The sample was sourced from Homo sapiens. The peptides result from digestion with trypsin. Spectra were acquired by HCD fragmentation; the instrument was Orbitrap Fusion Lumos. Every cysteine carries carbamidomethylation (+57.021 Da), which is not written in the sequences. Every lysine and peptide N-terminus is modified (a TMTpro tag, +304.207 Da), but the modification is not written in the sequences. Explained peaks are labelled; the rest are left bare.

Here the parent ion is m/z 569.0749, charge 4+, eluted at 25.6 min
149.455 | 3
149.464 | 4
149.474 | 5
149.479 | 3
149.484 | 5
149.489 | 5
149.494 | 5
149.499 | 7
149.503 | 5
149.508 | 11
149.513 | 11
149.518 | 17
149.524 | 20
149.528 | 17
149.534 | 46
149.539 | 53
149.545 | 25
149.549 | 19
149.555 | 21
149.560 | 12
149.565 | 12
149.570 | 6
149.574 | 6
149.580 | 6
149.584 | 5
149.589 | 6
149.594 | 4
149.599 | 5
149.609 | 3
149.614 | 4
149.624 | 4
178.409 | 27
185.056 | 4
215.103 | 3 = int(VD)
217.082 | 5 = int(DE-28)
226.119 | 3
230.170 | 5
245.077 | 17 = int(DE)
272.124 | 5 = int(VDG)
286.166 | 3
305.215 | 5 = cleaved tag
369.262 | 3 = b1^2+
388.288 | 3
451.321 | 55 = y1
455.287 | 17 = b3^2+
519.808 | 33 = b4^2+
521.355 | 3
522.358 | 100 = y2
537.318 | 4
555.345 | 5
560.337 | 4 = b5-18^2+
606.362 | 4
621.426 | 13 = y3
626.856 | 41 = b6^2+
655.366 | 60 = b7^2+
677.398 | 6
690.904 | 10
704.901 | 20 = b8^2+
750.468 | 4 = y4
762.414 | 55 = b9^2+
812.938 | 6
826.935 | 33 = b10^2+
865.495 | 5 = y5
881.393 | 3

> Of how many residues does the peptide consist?
13 residues.

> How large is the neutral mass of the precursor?
Neutral mass = 4 × (m/z − 1.00728) = 2272.270 Da.

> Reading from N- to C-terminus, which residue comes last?
Residue: lysine (K).

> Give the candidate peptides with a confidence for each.
1. KGDEVDGVDEVAK (0.99)

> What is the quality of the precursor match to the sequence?
Referenced to the computed m/z of 569.0756, the error is -1.2 ppm.

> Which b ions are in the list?
b1, b3, b4, b6, b7, b8, b9 and b10.

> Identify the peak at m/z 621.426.
m/z 621.426: y3, the last 3 residues (VAK), charge 1+.

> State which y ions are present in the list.
y1, y2, y3, y4 and y5.